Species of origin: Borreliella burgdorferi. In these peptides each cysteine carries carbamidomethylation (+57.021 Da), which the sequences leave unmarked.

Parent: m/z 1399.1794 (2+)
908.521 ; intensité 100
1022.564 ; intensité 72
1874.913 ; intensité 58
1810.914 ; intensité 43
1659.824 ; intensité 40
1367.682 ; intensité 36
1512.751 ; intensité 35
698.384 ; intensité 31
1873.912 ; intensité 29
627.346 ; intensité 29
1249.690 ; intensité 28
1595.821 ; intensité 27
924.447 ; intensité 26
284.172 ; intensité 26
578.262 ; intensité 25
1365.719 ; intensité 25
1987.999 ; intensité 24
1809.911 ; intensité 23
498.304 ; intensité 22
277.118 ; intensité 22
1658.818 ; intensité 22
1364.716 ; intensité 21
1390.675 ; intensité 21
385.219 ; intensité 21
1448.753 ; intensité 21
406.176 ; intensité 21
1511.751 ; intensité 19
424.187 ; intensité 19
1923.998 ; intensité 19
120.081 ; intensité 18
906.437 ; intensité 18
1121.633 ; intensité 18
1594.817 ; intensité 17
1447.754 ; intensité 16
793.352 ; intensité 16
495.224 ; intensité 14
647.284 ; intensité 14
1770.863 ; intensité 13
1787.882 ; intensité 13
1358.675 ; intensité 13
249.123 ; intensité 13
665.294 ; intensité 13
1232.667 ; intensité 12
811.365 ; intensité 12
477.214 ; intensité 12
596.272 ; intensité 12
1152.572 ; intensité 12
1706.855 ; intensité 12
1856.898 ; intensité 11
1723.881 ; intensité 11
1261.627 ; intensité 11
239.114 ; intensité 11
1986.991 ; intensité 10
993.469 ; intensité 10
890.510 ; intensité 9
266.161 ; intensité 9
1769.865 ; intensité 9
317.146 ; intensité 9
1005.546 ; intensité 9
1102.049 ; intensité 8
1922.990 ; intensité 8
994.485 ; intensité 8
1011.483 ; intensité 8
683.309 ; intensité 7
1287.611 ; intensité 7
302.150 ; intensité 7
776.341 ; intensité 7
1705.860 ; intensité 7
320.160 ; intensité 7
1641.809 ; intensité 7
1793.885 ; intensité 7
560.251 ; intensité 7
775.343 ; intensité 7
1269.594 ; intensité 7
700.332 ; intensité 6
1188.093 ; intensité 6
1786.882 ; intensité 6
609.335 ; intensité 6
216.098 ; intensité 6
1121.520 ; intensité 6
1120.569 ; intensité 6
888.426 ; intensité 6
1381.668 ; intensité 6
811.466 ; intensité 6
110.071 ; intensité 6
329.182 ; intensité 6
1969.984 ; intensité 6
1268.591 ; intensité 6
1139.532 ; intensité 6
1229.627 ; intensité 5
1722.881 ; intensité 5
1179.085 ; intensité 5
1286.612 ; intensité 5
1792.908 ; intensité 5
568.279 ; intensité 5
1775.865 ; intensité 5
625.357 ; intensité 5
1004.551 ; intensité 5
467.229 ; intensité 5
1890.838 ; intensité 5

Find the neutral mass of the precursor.
2796.344 Da, where the mass equals 2 times (m/z − 1.00728).

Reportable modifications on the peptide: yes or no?
Yes. The peptide carries the following: oxidation on M12.

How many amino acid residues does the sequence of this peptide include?
Peptide length = 24 residues.

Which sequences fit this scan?
EFFATSQLSQFM(+15.99)DQVNPLAELTHK, firm

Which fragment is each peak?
[(110.071, "imm H"), (120.081, "imm F"), (216.098, "int(SQ)"), (239.114, "int(TH)"), (249.123, "a2"), (266.161, "y2-H2O"), (277.118, "b2"), (284.172, "y2"), (302.150, "int(FAT-H2O)"), (317.146, "int(TSQ)"), (320.160, "int(FAT)"), (329.182, "int(SQL)"), (385.219, "y3"), (406.176, "b3-H2O"), (424.187, "b3"), (467.229, "a4"), (477.214, "b4-H2O"), (495.224, "b4"), (498.304, "y4"), (568.279, "a5"), (578.262, "b5-H2O"), (596.272, "b5"), (609.335, "y5-H2O"), (625.357, "int(PLAELT)"), (627.346, "y5"), (665.294, "b6-H2O"), (683.309, "b6"), (698.384, "y6"), (793.352, "b7-H2O"), (811.365, "b7"), (811.466, "y7"), (890.510, "y8-H2O"), (906.437, "b8-H2O"), (908.521, "y8"), (924.447, "b8"), (993.469, "b9-H2O"), (994.485, "b9-H2O isotope"), (1004.551, "y9-H2O"), (1005.546, "y9-NH3"), (1011.483, "b9"), (1022.564, "y9"), (1121.520, "b10-H2O"), (1121.633, "y10"), (1139.532, "b10"), (1179.085, "y21-NH3^2"), (1232.667, "y11-NH3"), (1249.690, "y11"), (1268.591, "b11-H2O"), (1269.594, "b11-H2O isotope"), (1286.612, "b11"), (1287.611, "b11 isotope"), (1364.716, "y12"), (1365.719, "y12 isotope"), (1390.675, "p-NH3^2"), (1447.754, "y13-CH4SO"), (1448.753, "y13-CH4SO isotope"), (1511.751, "y13"), (1512.751, "y13 isotope"), (1594.817, "y14-CH4SO"), (1595.821, "y14-CH4SO isotope"), (1641.809, "y14-NH3"), (1658.818, "y14"), (1659.824, "y14 isotope"), (1722.881, "y15-CH4SO"), (1769.865, "y15-NH3"), (1770.863, "y15-NH3 isotope"), (1786.882, "y15"), (1787.882, "y15 isotope"), (1809.911, "y16-CH4SO"), (1810.914, "y16-CH4SO isotope"), (1856.898, "y16-NH3"), (1873.912, "y16"), (1874.913, "y16 isotope"), (1922.990, "y17-CH4SO"), (1969.984, "y17-NH3"), (1986.991, "y17")]